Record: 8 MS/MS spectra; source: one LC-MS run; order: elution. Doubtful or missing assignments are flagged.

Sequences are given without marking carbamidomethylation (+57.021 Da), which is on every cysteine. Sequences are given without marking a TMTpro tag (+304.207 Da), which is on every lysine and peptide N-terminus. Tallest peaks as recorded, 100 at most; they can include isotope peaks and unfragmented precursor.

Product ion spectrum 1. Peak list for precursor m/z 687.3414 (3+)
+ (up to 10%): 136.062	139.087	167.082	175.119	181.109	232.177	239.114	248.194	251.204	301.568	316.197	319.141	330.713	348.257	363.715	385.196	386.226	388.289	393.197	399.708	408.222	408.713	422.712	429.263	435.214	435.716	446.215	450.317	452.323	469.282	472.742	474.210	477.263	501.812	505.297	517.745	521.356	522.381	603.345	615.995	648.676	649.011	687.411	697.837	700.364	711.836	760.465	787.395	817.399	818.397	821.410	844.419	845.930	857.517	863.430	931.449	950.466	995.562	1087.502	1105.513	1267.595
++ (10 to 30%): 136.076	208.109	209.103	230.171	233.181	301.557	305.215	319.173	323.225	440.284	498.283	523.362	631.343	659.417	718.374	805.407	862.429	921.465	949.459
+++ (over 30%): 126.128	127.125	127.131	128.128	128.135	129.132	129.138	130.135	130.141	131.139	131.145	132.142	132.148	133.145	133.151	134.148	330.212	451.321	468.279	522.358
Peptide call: YYSSGSSS[Phospho]PTHAK
Estimated probability: 0.75
Also possible: YYSSGSS[Phospho]SPTHAK - 0.20
Taxon: Mus musculus
Marked peaks for the leading candidate: 133.145 (reporter ion); 522.358 (y2); 451.321 (y1); 133.151 (reporter ion); 132.142 (reporter ion); 126.128 (reporter ion); 131.139 (reporter ion); 130.141 (reporter ion); 134.148 (reporter ion); 129.132 (reporter ion); 129.138 (reporter ion); 127.125 (reporter ion); 128.128 (reporter ion); 131.145 (reporter ion); 132.148 (reporter ion); 128.135 (reporter ion); 127.131 (reporter ion); 130.135 (reporter ion); 330.212 (y3^2); 468.279 (b1); 659.417 (y3); 949.459 (b6); 305.215 (cleaved tag); 631.343 (b2); 440.284 (a1); 921.465 (a6); 718.374 (b3); 862.429 (b5); 209.103 (internal-HA); 523.362 (y2 iso1); 136.076 (imm. Y); 805.407 (b4); 950.466 (b6 iso1); 1105.513 (b8-H3PO4); 863.430 (b5 iso1); 931.449 (b6-H2O); 760.465 (y4); 469.282 (b1 iso1); 330.713 (y3^2 iso1); 844.419 (b5-H2O); 239.114 (internal-TH); 857.517 (y5); 429.263 (y5^2); 700.364 (b3-H2O); 603.345 (a2); 452.323 (y1 iso1); 787.395 (b4-H2O); 181.109 (internal-HA-CO)

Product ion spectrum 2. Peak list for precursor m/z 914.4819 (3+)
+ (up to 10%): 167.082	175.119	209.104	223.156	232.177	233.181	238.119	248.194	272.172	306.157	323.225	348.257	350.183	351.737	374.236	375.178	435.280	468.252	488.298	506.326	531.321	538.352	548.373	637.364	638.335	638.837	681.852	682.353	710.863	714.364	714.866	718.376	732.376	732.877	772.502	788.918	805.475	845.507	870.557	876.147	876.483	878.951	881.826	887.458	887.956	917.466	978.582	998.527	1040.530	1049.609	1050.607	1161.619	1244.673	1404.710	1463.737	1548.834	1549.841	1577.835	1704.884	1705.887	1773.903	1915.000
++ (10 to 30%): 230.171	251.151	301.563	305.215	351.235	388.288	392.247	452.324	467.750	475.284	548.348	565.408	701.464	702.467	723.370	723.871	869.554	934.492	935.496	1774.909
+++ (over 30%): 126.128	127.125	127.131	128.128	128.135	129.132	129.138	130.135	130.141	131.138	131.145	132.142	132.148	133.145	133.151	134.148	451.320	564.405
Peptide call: SRPSSDLNNSTLQS[Phospho]PAHLK isolated at M+1
Estimated probability: 0.99
Also possible: nothing close
Elemental formula: C101[13C]14H193N30[15N]4O40P | Bond coverage: 14 of 18 | Taxon: Mus musculus
Marked peaks: 451.320 (y1); 133.145 (reporter ion); 127.125 (reporter ion); 127.131 (reporter ion); 131.138 (reporter ion); 132.142 (reporter ion); 564.405 (y2); 128.128 (reporter ion); 129.132 (reporter ion); 130.141 (reporter ion); 128.135 (reporter ion); 130.135 (reporter ion); 131.145 (reporter ion); 129.138 (reporter ion); 126.128 (reporter ion); 134.148 (reporter ion); 132.148 (reporter ion); 133.151 (reporter ion); 701.464 (y3); 934.492 (b6); 305.215 (cleaved tag); 869.554 (y5); 351.235 (y3^2); 935.496 (b6 iso1); 467.750 (b6^2); 723.370 (b11-H2O^2); 723.871 (b11-H2O^2 iso1); 452.324 (y1 iso1); 565.408 (y2 iso1); 548.348 (b2); 251.151 (internal-HL); 702.467 (y3 iso1); 392.247 (b1); 1774.909 (b14-H3PO4 iso1); 638.335 (b9^2); 870.557 (y5 iso1); 306.157 (internal-PAH); 223.156 (internal-HL-CO); 772.502 (y4); 732.877 (b11^2 iso1); 1705.887 (b13 iso1); 788.918 (b12^2); 435.280 (y5^2); 917.466 (b6-NH3); 681.852 (b10^2); 531.321 (b2-NH3); 638.837 (b9^2 iso1); 468.252 (b6^2 iso1); 732.376 (b11^2); 887.956 (b14-H3PO4^2 iso1); 887.458 (b14-H3PO4^2); 1773.903 (b14-H3PO4); 1161.619 (b8); 209.104 (internal-AH); 351.737 (y3^2 iso1); 1704.884 (b13); 1463.737 (b11); 682.353 (b10^2 iso1)

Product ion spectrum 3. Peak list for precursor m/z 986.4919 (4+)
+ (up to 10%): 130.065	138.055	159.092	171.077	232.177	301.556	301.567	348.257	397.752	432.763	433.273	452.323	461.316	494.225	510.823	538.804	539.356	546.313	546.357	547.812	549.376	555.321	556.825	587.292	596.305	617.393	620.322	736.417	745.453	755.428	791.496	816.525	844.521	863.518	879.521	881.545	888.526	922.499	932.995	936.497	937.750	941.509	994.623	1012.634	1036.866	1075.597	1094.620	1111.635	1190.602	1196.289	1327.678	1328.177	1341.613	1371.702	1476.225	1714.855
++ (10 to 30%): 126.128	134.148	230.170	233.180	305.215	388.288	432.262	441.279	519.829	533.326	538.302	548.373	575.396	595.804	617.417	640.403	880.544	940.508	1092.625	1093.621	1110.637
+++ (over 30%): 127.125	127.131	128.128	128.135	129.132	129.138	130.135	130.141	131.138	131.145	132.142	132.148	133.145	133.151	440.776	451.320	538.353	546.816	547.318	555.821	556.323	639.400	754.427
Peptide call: RRPPS[Phospho]PDPNTKVS[Phospho]EEAESQQWDTSK isolated at M+1
Estimated probability: 0.40
Also possible: RRPPS[Phospho]PDPNT[Phospho]KVSEEAESQQWDTSK isolated at M+1 - 0.30; RRPPS[Phospho]PDPNTKVSEEAES[Phospho]QQWDTSK isolated at M+1 - 0.25
Taxon: Mus musculus
Marked peaks for the leading candidate: 546.816 (b7-H3PO4^2); 131.145 (reporter ion); 451.320 (y1); 129.138 (reporter ion); 127.131 (reporter ion); 130.141 (reporter ion); 440.776 (b5-H3PO4^2); 132.148 (reporter ion); 130.135 (reporter ion); 127.125 (reporter ion); 128.135 (reporter ion); 547.318 (b7-H3PO4^2 iso1); 131.138 (reporter ion); 133.151 (reporter ion); 129.132 (reporter ion); 128.128 (reporter ion); 132.142 (reporter ion); 639.400 (y3); 538.353 (y2); 133.145 (reporter ion); 754.427 (y4); 134.148 (reporter ion); 305.215 (cleaved tag); 940.508 (y5); 1092.625 (b7-H3PO4); 595.804 (b7^2); 880.544 (b5-H3PO4); 441.279 (b5-H3PO4^2 iso1); 126.128 (reporter ion); 640.403 (y3 iso1); 617.417 (b2); 1093.621 (b7-H3PO4 iso1); 755.428 (y4 iso1); 844.521 (internal-PNTKV); 539.356 (y2 iso1); 159.092 (imm. W); 596.305 (b7^2 iso1); 1190.602 (b7); 881.545 (b5-H3PO4 iso1); 452.323 (y1 iso1); 736.417 (y4-H2O); 1327.678 (y18-H3PO4^2); 941.509 (y5 iso1); 745.453 (internal-PNTK); 587.292 (b7-NH3^2); 397.752 (b4-NH3^2); 922.499 (y5-H2O); 1328.177 (y18-H3PO4^2 iso1); 461.316 (b1); 1094.620 (b7-H3PO4 iso2)

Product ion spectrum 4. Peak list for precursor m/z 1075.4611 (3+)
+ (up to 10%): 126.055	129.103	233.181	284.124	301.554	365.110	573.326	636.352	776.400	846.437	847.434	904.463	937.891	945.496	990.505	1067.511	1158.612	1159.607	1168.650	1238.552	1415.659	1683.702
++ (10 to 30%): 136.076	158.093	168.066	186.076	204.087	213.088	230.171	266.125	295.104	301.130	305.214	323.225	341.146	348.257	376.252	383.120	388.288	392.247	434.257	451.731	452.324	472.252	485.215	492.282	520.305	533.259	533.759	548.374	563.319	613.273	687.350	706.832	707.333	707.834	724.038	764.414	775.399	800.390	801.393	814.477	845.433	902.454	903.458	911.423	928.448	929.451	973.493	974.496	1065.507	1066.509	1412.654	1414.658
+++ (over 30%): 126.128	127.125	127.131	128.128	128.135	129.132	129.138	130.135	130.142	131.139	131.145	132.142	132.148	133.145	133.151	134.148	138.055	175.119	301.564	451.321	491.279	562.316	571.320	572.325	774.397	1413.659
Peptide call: ADAPDAGAQS[Phospho]DSELPSYHQNDVS[Phospho]LDR isolated at M+2
Estimated probability: 0.50
Also possible: ADAPDAGAQSDS[Phospho]ELPSYHQNDVS[Phospho]LDR isolated at M+2 - 0.45
Taxon: Mus musculus
Marked peaks for the leading candidate: 571.320 (y5-H3PO4); 491.279 (b2); 133.145 (reporter ion); 562.316 (b3); 127.125 (reporter ion); 132.148 (reporter ion); 130.142 (reporter ion); 129.132 (reporter ion); 774.397 (b5); 128.128 (reporter ion); 131.145 (reporter ion); 128.135 (reporter ion); 129.138 (reporter ion); 175.119 (y1); 130.135 (reporter ion); 127.131 (reporter ion); 132.142 (reporter ion); 131.139 (reporter ion); 134.148 (reporter ion); 126.128 (reporter ion); 1413.659 (y12-H3PO4 iso1); 133.151 (reporter ion); 572.325 (y5-H3PO4 iso1); 376.252 (b1); 775.399 (b5 iso1); 305.214 (cleaved tag); 973.493 (b8); 1412.654 (y12-H3PO4); 563.319 (b3 iso1); 974.496 (b8 iso1); 1414.658 (y12-H3PO4 iso2); 348.257 (a1); 1065.507 (y9-H3PO4); 928.448 (y8-H3PO4); 213.088 (internal-PD); 902.454 (b7); 707.333 (y12-H3PO4^2 iso1); 845.433 (b6); 492.282 (b2 iso1); 472.252 (y4-H3PO4); 801.393 (y7-H3PO4 iso1); 136.076 (imm. Y); 903.458 (b7 iso1); 1066.509 (y9-H3PO4 iso1); 706.832 (y12-H3PO4^2); 158.093 (y1-NH3); 929.451 (y8-H3PO4 iso1); 800.390 (y7-H3PO4); 707.834 (y12-H3PO4^2 iso2); 485.215 (internal-PSYH); 266.125 (internal-HQ); 533.259 (y9-H3PO4^2); 533.759 (y9-H3PO4^2 iso1); 341.146 (internal-PDAG); 613.273 (internal-PSYHQ); 301.130 (internal-YH); 776.400 (b5 iso2); 846.437 (b6 iso1); 904.463 (b7 iso2); 1067.511 (y9-H3PO4 iso2); 847.434 (b6 iso2); 1415.659 (y12-H3PO4 iso3); 284.124 (internal-DAP); 945.496 (a8); 573.326 (y5-H3PO4 iso2)

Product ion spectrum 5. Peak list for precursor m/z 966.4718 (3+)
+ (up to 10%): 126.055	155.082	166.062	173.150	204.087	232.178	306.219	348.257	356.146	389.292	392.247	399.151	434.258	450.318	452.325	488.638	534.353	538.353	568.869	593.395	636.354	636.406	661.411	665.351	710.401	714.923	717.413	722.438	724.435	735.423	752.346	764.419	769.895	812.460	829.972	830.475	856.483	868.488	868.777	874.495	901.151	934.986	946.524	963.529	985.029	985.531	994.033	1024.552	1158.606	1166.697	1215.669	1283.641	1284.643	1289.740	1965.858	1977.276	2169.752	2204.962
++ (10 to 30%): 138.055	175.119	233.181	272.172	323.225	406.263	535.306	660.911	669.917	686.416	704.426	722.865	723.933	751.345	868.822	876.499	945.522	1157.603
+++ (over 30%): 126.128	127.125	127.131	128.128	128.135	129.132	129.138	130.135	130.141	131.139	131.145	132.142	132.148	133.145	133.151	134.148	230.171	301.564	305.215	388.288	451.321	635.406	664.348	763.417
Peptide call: TEEVLS[Phospho]PDGS[Phospho]PSKS[Phospho]PSK
Estimated probability: 0.85
Also possible: TEEVLS[Phospho]PDGS[Phospho]PS[Phospho]KSPSK - 0.10
Elemental formula: C97[13C]21H199N22[15N]6O48P3 | Bond coverage: 8 of 16 | Taxon: Mus musculus
Marked peaks for the leading candidate: 127.125 (reporter ion); 130.135 (reporter ion); 133.145 (reporter ion); 131.139 (reporter ion); 129.132 (reporter ion); 134.148 (reporter ion); 128.128 (reporter ion); 132.142 (reporter ion); 129.138 (reporter ion); 131.145 (reporter ion); 128.135 (reporter ion); 132.148 (reporter ion); 130.141 (reporter ion); 127.131 (reporter ion); 664.348 (b3); 126.128 (reporter ion); 635.406 (y3); 133.151 (reporter ion); 451.321 (y1); 763.417 (b4); 305.215 (cleaved tag); 945.522 (b6-H3PO4); 660.911 (y7-H3PO4^2); 406.263 (b1); 1157.603 (b8-H3PO4); 876.499 (b5); 535.306 (b2); 704.426 (y4-H3PO4); 764.419 (b4 iso1); 946.524 (b6-H3PO4 iso1); 538.353 (y2); 665.351 (b3 iso1); 636.354 (a3); 735.423 (a4); 568.869 (y5-H3PO4^2); 452.325 (y1 iso1); 1158.606 (b8-H3PO4 iso1); 661.411 (y7-H3PO4^2 iso1); 306.219 (cleaved tag iso1); 636.406 (y3 iso1)

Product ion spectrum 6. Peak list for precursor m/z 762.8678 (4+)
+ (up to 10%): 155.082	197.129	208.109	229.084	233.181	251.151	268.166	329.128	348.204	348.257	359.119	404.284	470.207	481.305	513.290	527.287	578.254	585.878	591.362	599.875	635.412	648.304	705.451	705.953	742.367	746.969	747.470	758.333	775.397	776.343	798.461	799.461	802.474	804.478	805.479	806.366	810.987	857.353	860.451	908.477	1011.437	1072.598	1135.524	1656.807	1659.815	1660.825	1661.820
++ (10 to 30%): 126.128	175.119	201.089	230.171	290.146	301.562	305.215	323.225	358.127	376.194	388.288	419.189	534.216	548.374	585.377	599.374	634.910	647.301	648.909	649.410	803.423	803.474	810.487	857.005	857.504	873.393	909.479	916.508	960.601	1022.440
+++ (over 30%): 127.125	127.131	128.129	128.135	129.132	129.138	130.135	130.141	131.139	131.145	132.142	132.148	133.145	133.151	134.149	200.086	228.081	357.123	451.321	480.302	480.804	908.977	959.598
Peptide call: RRPTPATLVLTSDQS[Phospho]S[Phospho]PEIDEDR isolated at M+1
Estimated probability: 0.85
Also possible: RRPTPATLVLT[Phospho]SDQSS[Phospho]PEIDEDR isolated at M+1 - 0.05
Elemental formula: C115[13C]7H206N34[15N]2O50P2 | Bond coverage: 11 of 22 | Taxon: Mus musculus
Marked peaks for the leading candidate: 128.135 (reporter ion); 130.141 (reporter ion); 129.132 (reporter ion); 129.138 (reporter ion); 127.131 (reporter ion); 128.129 (reporter ion); 133.145 (reporter ion); 130.135 (reporter ion); 131.145 (reporter ion); 131.139 (reporter ion); 132.142 (reporter ion); 134.149 (reporter ion); 127.125 (reporter ion); 132.148 (reporter ion); 133.151 (reporter ion); 126.128 (reporter ion); 648.909 (b9^2); 305.215 (cleaved tag); 175.119 (y1); 534.216 (y4); 857.005 (b13^2); 599.374 (b8^2); 649.410 (b9^2 iso1); 290.146 (y2); 419.189 (y3); 873.393 (y7); 647.301 (y5); 857.504 (b13^2 iso1); 599.875 (b8^2 iso1); 705.451 (b10^2); 705.953 (b10^2 iso1); 747.470 (b11-H2O^2 iso1); 776.343 (y6); 746.969 (b11-H2O^2); 648.304 (y5 iso1); 758.333 (y6-H2O)

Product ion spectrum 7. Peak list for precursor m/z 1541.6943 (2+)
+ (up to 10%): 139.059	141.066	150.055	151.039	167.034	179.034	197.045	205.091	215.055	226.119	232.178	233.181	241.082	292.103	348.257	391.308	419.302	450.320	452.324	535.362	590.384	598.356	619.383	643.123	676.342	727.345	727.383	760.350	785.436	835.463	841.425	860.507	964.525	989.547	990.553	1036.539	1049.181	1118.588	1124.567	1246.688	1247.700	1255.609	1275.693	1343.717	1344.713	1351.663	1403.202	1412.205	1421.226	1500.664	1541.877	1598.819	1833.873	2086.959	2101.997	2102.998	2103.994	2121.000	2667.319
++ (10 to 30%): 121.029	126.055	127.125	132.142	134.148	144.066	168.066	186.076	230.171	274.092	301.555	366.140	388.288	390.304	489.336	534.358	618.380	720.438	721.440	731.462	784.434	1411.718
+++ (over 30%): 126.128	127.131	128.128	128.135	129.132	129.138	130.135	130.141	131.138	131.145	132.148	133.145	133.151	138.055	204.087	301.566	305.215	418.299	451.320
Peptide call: IAELEEERS[Phospho]QGSTSNS[Phospho]DWM[Oxidation]K isolated at M+1
Estimated probability: 0.25
Also possible: IAELEEERS[Phospho]QGSTS[Phospho]NSDWM[Oxidation]K isolated at M+1 - 0.15; IAELEEERS[Phospho]QGS[Phospho]TSNSDWM[Oxidation]K isolated at M+1 - 0.15; IAELEEERS[Phospho]QGST[Phospho]SNSDWM[Oxidation]K isolated at M+1 - 0.10; other - 0.35
Marked peaks for the leading candidate: 131.145 (reporter ion); 127.131 (reporter ion); 130.141 (reporter ion); 128.128 (reporter ion); 126.128 (reporter ion); 132.148 (reporter ion); 133.151 (reporter ion); 131.138 (reporter ion); 130.135 (reporter ion); 129.138 (reporter ion); 128.135 (reporter ion); 129.132 (reporter ion); 418.299 (b1); 451.320 (y1); 133.145 (reporter ion); 305.215 (cleaved tag); 134.148 (reporter ion); 720.438 (y3-CH4SO); 132.142 (reporter ion); 127.125 (reporter ion); 618.380 (b3); 390.304 (a1); 534.358 (y2-CH4SO); 489.336 (b2); 784.434 (y3); 721.440 (y3-CH4SO iso1); 731.462 (b4); 989.547 (b6); 1118.588 (b7); 419.302 (b1 iso1); 785.436 (y3 iso1); 1344.713 (b9-H3PO4 iso1); 598.356 (y2); 590.384 (a3); 452.324 (y1 iso1); 619.383 (b3 iso1); 1343.717 (b9-H3PO4); 535.362 (y2-CH4SO iso1); 990.553 (b6 iso1); 391.308 (a1 iso1); 860.507 (b5); 835.463 (y4-CH4SO)

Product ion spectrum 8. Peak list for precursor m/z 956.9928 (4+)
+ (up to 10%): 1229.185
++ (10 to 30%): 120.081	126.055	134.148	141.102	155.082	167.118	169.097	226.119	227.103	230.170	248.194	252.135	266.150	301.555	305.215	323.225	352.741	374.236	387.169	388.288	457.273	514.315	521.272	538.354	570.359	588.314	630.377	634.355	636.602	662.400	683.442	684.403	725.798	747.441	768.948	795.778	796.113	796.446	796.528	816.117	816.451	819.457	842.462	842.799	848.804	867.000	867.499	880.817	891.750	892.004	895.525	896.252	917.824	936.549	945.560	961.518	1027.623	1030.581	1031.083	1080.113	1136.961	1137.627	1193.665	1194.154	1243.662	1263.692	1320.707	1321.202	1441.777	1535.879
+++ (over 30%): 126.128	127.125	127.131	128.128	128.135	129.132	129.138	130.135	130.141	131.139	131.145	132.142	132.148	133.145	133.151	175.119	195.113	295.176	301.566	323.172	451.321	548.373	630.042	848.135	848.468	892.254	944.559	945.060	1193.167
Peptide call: S[Phospho]M[Oxidation]IILQDS[Phospho]APEVGDVPRPAPAATPPERPK isolated at M+1
Estimated probability: 0.98
Also possible: nothing close
Elemental formula: C149[13C]14H271N39[15N]4O55P2S | Bond coverage: 11 of 28 | Taxon: Mus musculus
Marked peaks: 127.125 (reporter ion); 128.135 (reporter ion); 131.145 (reporter ion); 128.128 (reporter ion); 127.131 (reporter ion); 944.559 (y15^2); 130.135 (reporter ion); 129.138 (reporter ion); 131.139 (reporter ion); 133.145 (reporter ion); 945.060 (y15^2 iso1); 129.132 (reporter ion); 132.142 (reporter ion); 130.141 (reporter ion); 132.148 (reporter ion); 133.151 (reporter ion); 630.042 (y15^3); 126.128 (reporter ion); 451.321 (y1); 548.373 (y2); 1193.167 (y20^2); 134.148 (reporter ion); 630.377 (y15^3 iso1); 305.215 (cleaved tag); 514.315 (y6^2); 266.150 (internal-PAP); 796.113 (y20^3 iso1); 945.560 (y15^2 iso2); 1193.665 (y20^2 iso1); 457.273 (y5-NH3^2); 684.403 (y10^2); 1027.623 (y6); 747.441 (b4-H3PO4); 819.457 (y21^3); 1321.202 (y23-H3PO4^2 iso1); 521.272 (b2-H3PO4); 634.355 (b3-H3PO4); 796.446 (y20^3 iso2); 1080.113 (y18^2); 352.741 (y3^2); 795.778 (y20^3); 1031.083 (y17^2 iso1); 1535.879 (y12); 1320.707 (y23-H3PO4^2); 1030.581 (y17^2)

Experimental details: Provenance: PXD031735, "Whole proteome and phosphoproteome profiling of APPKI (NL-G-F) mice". The sample derives from Mus musculus. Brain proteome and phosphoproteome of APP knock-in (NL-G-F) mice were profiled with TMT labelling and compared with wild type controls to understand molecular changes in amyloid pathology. The sample: material: brain. Proteins were cut into peptides with trypsin. The mass spectrometer used was Q Exactive HF, with HCD as the fragmentation method.